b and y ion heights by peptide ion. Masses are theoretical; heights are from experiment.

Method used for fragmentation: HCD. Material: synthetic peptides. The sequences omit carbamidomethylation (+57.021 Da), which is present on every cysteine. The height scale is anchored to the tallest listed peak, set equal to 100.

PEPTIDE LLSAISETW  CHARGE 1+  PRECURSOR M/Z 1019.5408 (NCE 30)
- 205.097 | 16 "y1",
- 227.175 | 40 "b2",
- 306.145 | 40 "y2",
- 314.207 | 34 "b3",
- 385.245 | 100 "b4",
- 435.187 | 2 "y3",
- 498.329 | 19 "b5",
- 522.219 | 4 "y4",
- 585.361 | 6 "b6",
- 635.304 | 3 "y5",
- 714.403 | 4 "b7",
- 815.451 | 4 "b8"

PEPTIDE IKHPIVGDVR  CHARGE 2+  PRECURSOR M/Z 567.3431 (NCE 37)
- 175.119 | 9 "y1",
- 242.186 | 11 "b2",
- 274.187 | 82 "y2",
- 378.224 | 6 "y7++",
- 379.245 | 9 "b3",
- 446.236 | 3 "y4",
- 446.754 | 9 "y8++",
- 545.304 | 10 "y5",
- 658.388 | 8 "y6",
- 755.441 | 100 "y7",
- 860.499 | 2 "b8",
- 892.500 | 10 "y8"

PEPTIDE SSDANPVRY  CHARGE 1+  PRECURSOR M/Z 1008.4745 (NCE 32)
- 290.098 | 5 "b3",
- 338.182 | 3 "y2",
- 361.135 | 4 "b4",
- 475.178 | 7 "b5",
- 534.303 | 12 "y4",
- 572.231 | 3 "b6",
- 648.346 | 3 "y5",
- 671.299 | 3 "b7",
- 719.383 | 100 "y6",
- 827.401 | 13 "b8",
- 834.410 | 4 "y7"

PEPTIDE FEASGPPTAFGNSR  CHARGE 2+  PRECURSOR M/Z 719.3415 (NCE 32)
- 175.119 | 3 "y1",
- 262.151 | 4 "y2",
- 277.118 | 70 "b2",
- 348.155 | 18 "b3",
- 376.194 | 2 "y3",
- 425.214 | 14 "y8++",
- 433.215 | 18 "y4",
- 435.187 | 3 "b4",
- 473.741 | 100 "y9++",
- 492.209 | 3 "b5",
- 502.251 | 5 "y10++",
- 545.767 | 1 "y11++",
- 580.284 | 22 "y5",
- 581.286 | 4 "y12++",
- 651.321 | 16 "y6",
- 752.369 | 12 "y7",
- 849.421 | 55 "y8",
- 946.474 | 68 "y9",
- 1003.496 | 57 "y10",
- 1090.528 | 45 "y11",
- 1161.565 | 40 "y12",
- 1290.607 | 2 "y13"

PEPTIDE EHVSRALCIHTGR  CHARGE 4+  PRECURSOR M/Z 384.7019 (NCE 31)
- 175.119 | 26 "y1",
- 232.140 | 16 "y2",
- 235.627 | 30 "y4++",
- 267.109 | 19 "b2",
- 292.169 | 2 "y5++",
- 333.188 | 100 "y3",
- 361.866 | 3 "y9+++",
- 366.177 | 2 "b3",
- 390.877 | 42 "y10+++",
- 397.219 | 4 "b7++",
- 423.900 | 65 "y11+++",
- 428.727 | 9 "y7++",
- 464.245 | 3 "y8++",
- 469.586 | 11 "y12+++",
- 470.247 | 64 "y4",
- 477.235 | 7 "b8++",
- 533.777 | 7 "b9++",
- 583.331 | 9 "y5",
- 585.812 | 17 "y10++",
- 635.346 | 6 "y11++",
- 743.362 | 8 "y6",
- 856.446 | 11 "y7"

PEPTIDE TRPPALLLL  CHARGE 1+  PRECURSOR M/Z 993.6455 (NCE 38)
- 245.186 | 7 "y2",
- 258.156 | 37 "b2",
- 523.299 | 7 "b5",
- 636.383 | 5 "b6",
- 639.444 | 5 "y6",
- 736.497 | 100 "y7",
- 749.467 | 12 "b7",
- 862.551 | 12 "b8",
- 892.598 | 8 "y8"

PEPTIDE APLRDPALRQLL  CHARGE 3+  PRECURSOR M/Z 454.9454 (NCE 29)
- 132.102 | 35 "y1",
- 169.097 | 13 "b2",
- 245.186 | 5 "y2",
- 277.158 | 18 "b5++",
- 325.685 | 31 "b6++",
- 361.203 | 7 "b7++",
- 405.763 | 11 "y7++",
- 438.282 | 4 "b4",
- 495.796 | 17 "b9++",
- 529.346 | 23 "y4",
- 541.327 | 15 "y9++",
- 553.309 | 27 "b5",
- 559.825 | 63 "b10++",
- 597.870 | 96 "y10++",
- 616.367 | 40 "b11++",
- 642.430 | 47 "y5",
- 646.396 | 100 "y11++",
- 650.362 | 10 "b6",
- 713.467 | 8 "y6",
- 721.399 | 7 "b7",
- 810.520 | 23 "y7",
- 925.547 | 1 "y8"

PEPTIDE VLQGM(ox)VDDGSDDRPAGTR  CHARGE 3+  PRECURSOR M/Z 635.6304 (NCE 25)
- 213.160 | 25 "b2",
- 329.193 | 2 "y6++",
- 341.218 | 13 "b3",
- 386.707 | 11 "y7++",
- 398.240 | 2 "b4",
- 501.278 | 2 "y5",
- 516.247 | 14 "y10++",
- 545.275 | 2 "b5",
- 573.760 | 14 "y11++",
- 631.274 | 33 "y12++",
- 644.344 | 2 "b6",
- 657.379 | 2 "y6",
- 680.808 | 20 "y13++",
- 751.333 | 12 "b14++",
- 754.326 | 10 "y14++",
- 772.406 | 2 "y7",
- 782.836 | 100 "y15++",
- 815.362 | 8 "b16++",
- 846.866 | 63 "y16++",
- 903.408 | 4 "y17++"

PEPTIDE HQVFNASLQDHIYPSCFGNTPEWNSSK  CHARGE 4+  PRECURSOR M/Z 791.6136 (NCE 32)
- 147.113 | 8 "y1",
- 234.145 | 8 "y2",
- 266.125 | 36 "b2",
- 321.177 | 10 "y3",
- 349.174 | 1 "b6++",
- 365.193 | 15 "b3",
- 424.201 | 36 "y7++",
- 435.220 | 15 "y4",
- 474.725 | 5 "y8++",
- 512.262 | 5 "b4",
- 513.262 | 1 "b9++",
- 570.775 | 2 "b10++",
- 579.950 | 2 "b15+++",
- 621.299 | 30 "y5",
- 626.305 | 10 "b5",
- 639.305 | 32 "b11++",
- 695.847 | 28 "b12++",
- 697.342 | 10 "b6",
- 750.342 | 13 "y6",
- 773.020 | 6 "b20+++",
- 777.378 | 63 "b13++",
- 784.374 | 5 "b7",
- 825.905 | 2 "b14++",
- 847.394 | 100 "y7",
- 848.385 | 40 "b22+++",
- 869.421 | 10 "b15++",
- 897.458 | 3 "b8",
- 948.442 | 11 "y8",
- 949.436 | 16 "b16++",
- 977.437 | 2 "b25+++",
- 1022.970 | 3 "b17++",
- 1025.516 | 3 "b9",
- 1051.481 | 7 "b18++",
- 1062.485 | 7 "y9",
- 1108.503 | 6 "b19++",
- 1119.506 | 8 "y10",
- 1140.543 | 9 "b10",
- 1266.575 | 1 "y11",
- 1277.602 | 4 "b11",
- 1390.686 | 5 "b12",
- 1553.750 | 7 "b13"

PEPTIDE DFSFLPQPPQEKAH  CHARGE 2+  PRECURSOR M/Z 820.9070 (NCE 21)
- 156.077 | 25 "y1",
- 350.135 | 8 "b3",
- 355.209 | 3 "y3",
- 497.203 | 19 "b4",
- 516.267 | 26 "y9++",
- 572.809 | 13 "y10++",
- 610.287 | 45 "b5",
- 646.343 | 5 "y11++",
- 689.859 | 16 "y12++",
- 709.363 | 7 "y6",
- 763.394 | 13 "y13++",
- 806.416 | 56 "y7",
- 835.398 | 11 "b7",
- 1031.527 | 100 "y9",
- 1144.611 | 7 "y10",
- 1485.737 | 4 "b13"

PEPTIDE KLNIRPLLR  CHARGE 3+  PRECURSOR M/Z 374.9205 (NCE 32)
- 175.119 | 20 "y1",
- 249.674 | 2 "y4++",
- 288.203 | 3 "y2",
- 327.724 | 1 "y5++",
- 384.266 | 5 "y6++",
- 401.287 | 1 "y3",
- 441.288 | 32 "y7++",
- 469.313 | 1 "b4",
- 497.830 | 100 "y8++",
- 498.340 | 82 "y4"

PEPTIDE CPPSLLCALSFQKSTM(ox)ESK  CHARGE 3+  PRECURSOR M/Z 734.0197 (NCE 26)
- 147.113 | 2 "y1",
- 234.145 | 5 "y2",
- 258.091 | 12 "b2",
- 355.143 | 5 "b3",
- 551.266 | 2 "y9++",
- 594.782 | 2 "y10++",
- 651.324 | 2 "y11++",
- 686.842 | 5 "y12++",
- 698.303 | 5 "y6",
- 766.858 | 15 "y13++",
- 823.400 | 18 "y14++",
- 826.398 | 5 "y7",
- 879.942 | 10 "y15++",
- 899.411 | 2 "b8",
- 923.458 | 12 "y16++",
- 954.456 | 2 "y8",
- 971.984 | 100 "y17++",
- 1012.495 | 2 "b9",
- 1020.511 | 2 "y18++",
- 1188.557 | 5 "y10"

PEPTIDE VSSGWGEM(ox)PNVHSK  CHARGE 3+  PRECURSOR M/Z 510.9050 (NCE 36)
- 147.113 | 17 "y1",
- 187.108 | 28 "b2",
- 234.145 | 33 "y2",
- 341.188 | 5 "y6++",
- 371.204 | 52 "y3",
- 414.705 | 8 "y7++",
- 470.272 | 13 "y4",
- 507.737 | 7 "y9++",
- 584.315 | 9 "y5",
- 600.777 | 6 "y10++",
- 629.288 | 2 "y11++",
- 681.368 | 100 "y6",
- 828.403 | 14 "y7",
- 957.446 | 7 "y8",
- 1014.467 | 26 "y9"

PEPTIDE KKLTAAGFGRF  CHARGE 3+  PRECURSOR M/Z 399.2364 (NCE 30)
- 129.102 | 10 "b2++",
- 257.197 | 3 "b2",
- 263.642 | 12 "y4++",
- 271.687 | 3 "b5++",
- 292.153 | 2 "y5++",
- 307.205 | 1 "b6++",
- 322.187 | 2 "y2",
- 370.281 | 3 "b3",
- 379.209 | 65 "y3",
- 471.329 | 3 "b4",
- 526.277 | 31 "y4",
- 542.366 | 12 "b5",
- 583.299 | 100 "y5",
- 613.403 | 3 "b6",
- 654.336 | 27 "y6",
- 670.425 | 4 "b7",
- 725.373 | 3 "y7"